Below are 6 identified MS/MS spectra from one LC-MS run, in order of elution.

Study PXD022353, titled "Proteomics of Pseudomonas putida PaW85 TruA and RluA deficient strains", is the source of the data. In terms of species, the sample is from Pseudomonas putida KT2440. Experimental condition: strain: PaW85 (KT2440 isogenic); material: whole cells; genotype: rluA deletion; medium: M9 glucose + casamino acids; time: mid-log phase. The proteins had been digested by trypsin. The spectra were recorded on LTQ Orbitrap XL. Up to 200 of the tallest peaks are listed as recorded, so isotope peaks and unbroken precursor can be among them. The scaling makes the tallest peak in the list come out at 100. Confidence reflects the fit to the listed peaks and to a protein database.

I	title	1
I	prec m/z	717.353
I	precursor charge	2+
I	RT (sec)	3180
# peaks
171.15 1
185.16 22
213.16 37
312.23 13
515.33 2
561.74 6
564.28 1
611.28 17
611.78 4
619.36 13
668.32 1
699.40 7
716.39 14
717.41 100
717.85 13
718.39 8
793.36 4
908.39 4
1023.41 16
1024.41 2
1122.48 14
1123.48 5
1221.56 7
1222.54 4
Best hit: VLVVDDNDTC[Carbamidomethyl]RK [99%]
Organism: Pseudomonas putida | Observed mass: 1432.691 Da
Ion assignments: y4+ 564.28, y6+ 793.36, y7+ 908.39, y8+ 1023.41, y9+ 1122.48, y9++ 561.74, y10+ 1221.56, y10++ 611.28, b2+ 213.16, b3+ 312.23, a2+ 185.16, y10++ isotope 611.78, y8+ isotope 1024.41, y9+ isotope 1123.48

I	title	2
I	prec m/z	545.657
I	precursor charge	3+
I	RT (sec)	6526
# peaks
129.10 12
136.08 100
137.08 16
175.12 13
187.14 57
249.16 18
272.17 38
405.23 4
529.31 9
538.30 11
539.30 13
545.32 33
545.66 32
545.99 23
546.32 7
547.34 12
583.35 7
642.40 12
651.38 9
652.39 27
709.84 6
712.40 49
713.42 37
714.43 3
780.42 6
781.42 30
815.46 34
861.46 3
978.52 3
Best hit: VRDIVEPLALKEPR [99%]
Organism: Pseudomonas putida | Observed mass: 1633.949 Da
Ion assignments: y1+ 175.12, y2+ 272.17, y4+ 529.31, y5+ 642.40, y6+ 713.42, b5+ 583.35, b6+ 712.40, b7++ 405.23, precursor+++ 545.66, precursor+++ isotope 545.99, precursor+++ 2nd isotope 546.32, y6+ isotope 714.43

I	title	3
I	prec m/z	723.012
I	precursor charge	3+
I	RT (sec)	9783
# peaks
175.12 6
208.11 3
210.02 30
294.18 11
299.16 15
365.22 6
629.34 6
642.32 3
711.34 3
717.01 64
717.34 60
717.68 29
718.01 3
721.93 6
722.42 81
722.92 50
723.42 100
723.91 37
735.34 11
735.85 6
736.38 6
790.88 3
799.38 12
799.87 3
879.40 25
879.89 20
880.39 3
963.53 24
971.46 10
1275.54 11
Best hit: QPALC[Carbamidomethyl]QWLAQAGMDHERR [90%]
Organism: Pseudomonas putida | Observed mass: 2166.014 Da
Ion assignments: y1+ 175.12, y4++ 299.16, y8+ 971.46, y11++ 642.32, y13++ 799.38, y14++ 879.40, y13-NH3++ 790.88, b2-H2O+ 208.11, precursor-H2O+++ 717.01, precursor-H2O+++ isotope 717.34, precursor-H2O+++ 2nd isotope 717.68, precursor-H2O+++ 3rd isotope 718.01, y13++ isotope 799.87, y14++ isotope 879.89, y14++ 2nd isotope 880.39

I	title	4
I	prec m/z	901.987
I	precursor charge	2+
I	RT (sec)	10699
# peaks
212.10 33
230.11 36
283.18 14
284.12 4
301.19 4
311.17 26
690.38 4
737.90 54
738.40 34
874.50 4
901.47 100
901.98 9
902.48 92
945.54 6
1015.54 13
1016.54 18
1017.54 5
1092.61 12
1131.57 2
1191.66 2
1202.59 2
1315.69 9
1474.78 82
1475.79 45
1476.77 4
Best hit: GATVPADVFAAIKENATK [90%]
Organism: Pseudomonas putida | Observed mass: 1801.959 Da
Ion assignments: y6+ 690.38, y8+ 874.50, y9+ 945.54, y10+ 1092.61, y11+ 1191.66, y14+ 1474.78, y14++ 737.90, b3+ 230.11, y3-H2O+ 301.19, b3-H2O+ 212.10, b4-H2O+ 311.17, precursor++ 901.98, PAD internal 284.12, y14++ isotope 738.40, y14+ isotope 1475.79

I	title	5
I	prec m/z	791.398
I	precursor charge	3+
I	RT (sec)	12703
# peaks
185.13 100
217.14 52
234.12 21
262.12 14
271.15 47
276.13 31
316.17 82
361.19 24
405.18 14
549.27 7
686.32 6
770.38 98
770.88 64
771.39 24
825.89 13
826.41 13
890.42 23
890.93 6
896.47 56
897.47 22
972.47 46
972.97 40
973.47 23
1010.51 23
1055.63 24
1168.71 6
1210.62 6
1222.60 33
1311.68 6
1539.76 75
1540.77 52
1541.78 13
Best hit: IAMIFQEPMTSLNPLHC[Carbamidomethyl]IEK [99%]
Organism: Pseudomonas putida | Observed mass: 2371.172 Da
Ion assignments: y4+ 549.27, y5+ 686.32, y7+ 896.47, y8+ 1010.51, y10+ 1210.62, y11+ 1311.68, y13+ 1539.76, y13++ 770.38, y16++ 972.47, b2+ 185.13, b3+ 316.17, y14-H2O++ 825.89, y14-NH3++ 826.41, y15-NH3++ 890.42, FQ internal 276.13, FQE internal 405.18, y13++ isotope 770.88, y13++ 2nd isotope 771.39, y15-NH3++ isotope 890.93, y7+ isotope 897.47, y13+ isotope 1540.77, y13+ 2nd isotope 1541.78

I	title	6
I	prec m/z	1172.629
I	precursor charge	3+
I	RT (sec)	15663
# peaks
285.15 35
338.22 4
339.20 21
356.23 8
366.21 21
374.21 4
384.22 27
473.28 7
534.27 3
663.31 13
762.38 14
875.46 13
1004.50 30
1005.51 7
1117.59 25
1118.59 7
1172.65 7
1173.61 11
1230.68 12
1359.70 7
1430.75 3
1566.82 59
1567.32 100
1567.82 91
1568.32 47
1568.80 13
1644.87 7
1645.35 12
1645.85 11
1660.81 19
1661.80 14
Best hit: QVGVPYIVVFLNKADLVDDAELLELVEMEVR [90%]
Observed mass: 3514.865 Da
Ion assignments: y4+ 534.27, y5+ 663.31, y6+ 762.38, y7+ 875.46, y8+ 1004.50, y9+ 1117.59, y10+ 1230.68, y11+ 1359.70, y12+ 1430.75, y14+ 1660.81, y27++ 1566.82, y29++ 1644.87, b3+ 285.15, b4+ 384.22, b4-H2O+ 366.21, a4+ 356.23, PYI internal 374.21, VPYI internal 473.28, y8+ isotope 1005.51, y9+ isotope 1118.59, y27++ isotope 1567.32, y27++ 2nd isotope 1567.82, y27++ 3rd isotope 1568.32, y14+ isotope 1661.80